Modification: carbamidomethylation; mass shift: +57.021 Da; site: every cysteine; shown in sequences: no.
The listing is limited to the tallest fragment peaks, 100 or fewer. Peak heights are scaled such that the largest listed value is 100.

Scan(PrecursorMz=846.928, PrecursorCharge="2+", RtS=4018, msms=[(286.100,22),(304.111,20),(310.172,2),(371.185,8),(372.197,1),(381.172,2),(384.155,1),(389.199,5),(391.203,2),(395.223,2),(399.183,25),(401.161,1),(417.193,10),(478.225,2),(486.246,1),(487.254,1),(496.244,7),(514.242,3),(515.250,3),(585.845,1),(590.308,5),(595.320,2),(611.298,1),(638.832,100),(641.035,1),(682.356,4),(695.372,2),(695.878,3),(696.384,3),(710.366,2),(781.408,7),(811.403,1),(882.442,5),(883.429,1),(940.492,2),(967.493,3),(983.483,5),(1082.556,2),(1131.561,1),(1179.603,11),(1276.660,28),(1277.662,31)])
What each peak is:
- y2+, 310.172
- y3+, 496.244
- y4+, 595.320
- y6+, 882.442
- y7+, 983.483
- y8+, 1082.556
- y9+, 1179.603
- y9++, 590.308
- y10+, 1276.660
- y10++, 638.832
- y11++, 695.372
- b3+, 304.111
- b4+, 417.193
- b5+, 514.242
- b6+, 611.298
- b7+, 710.366
- b8+, 811.403
- b3-H2O+, 286.100
- b4-H2O+, 399.183
- a4+, 389.199
- internal-SLPP, 395.223
- y11++ isotope, 695.878
- y11++ 2nd isotope, 696.384
- y10+ isotope, 1277.662
Sequences that fit:
- SESLPPVTTWVWYK: 0.99
Theoretical neutral mass: 1691.8559 Da; Backbone bonds with an ion: 9 of 13; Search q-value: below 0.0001

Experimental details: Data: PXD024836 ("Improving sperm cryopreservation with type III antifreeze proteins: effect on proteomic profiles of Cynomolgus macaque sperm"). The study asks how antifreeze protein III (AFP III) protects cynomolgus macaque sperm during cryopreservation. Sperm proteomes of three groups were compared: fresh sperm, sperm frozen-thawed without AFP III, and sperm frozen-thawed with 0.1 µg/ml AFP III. Sample details: organism: Macaca fascicularis; material: sperm. Protein digestion was performed with trypsin. The data come from timsTOF Pro.